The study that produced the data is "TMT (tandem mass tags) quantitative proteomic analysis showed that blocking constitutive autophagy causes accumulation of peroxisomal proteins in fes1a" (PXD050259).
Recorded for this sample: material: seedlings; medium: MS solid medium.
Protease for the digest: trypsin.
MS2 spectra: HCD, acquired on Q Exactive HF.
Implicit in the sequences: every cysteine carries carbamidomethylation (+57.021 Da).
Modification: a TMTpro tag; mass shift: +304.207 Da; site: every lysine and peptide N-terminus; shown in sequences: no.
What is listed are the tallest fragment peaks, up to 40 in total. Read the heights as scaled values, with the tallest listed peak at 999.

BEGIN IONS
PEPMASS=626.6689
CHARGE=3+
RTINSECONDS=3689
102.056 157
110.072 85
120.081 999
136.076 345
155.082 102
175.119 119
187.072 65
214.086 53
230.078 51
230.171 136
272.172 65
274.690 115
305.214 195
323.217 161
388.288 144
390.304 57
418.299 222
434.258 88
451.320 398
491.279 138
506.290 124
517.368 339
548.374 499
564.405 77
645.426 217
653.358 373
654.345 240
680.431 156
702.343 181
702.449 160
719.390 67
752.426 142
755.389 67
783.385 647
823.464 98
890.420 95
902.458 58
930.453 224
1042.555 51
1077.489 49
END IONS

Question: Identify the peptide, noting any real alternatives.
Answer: EGYEFM[Oxidation]VGPPK
Match confidence: firm, 99%
Close rivals: -

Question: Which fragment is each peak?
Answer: 120.081 -> imm(F), 783.385 -> b4, 548.374 -> y2, 451.320 -> y1, 136.076 -> imm(Y), 654.345 -> b3, 930.453 -> b5, 645.426 -> y3, 305.214 -> cleaved tag, 323.217 -> y3(2+), 702.449 -> y4, 102.056 -> imm(E), 491.279 -> b2, 274.690 -> y2(2+), 155.082 -> internal GP, 434.258 -> b1, 755.389 -> a4, 902.458 -> a5, 1077.489 -> b6

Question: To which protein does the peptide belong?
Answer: Putative elongation factor TypA-like SVR3, chloroplastic (SVR3, F4K410), residues 453 to 463 (shared; other genes: 2).

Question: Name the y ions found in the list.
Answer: y1, y2, y3 and y4.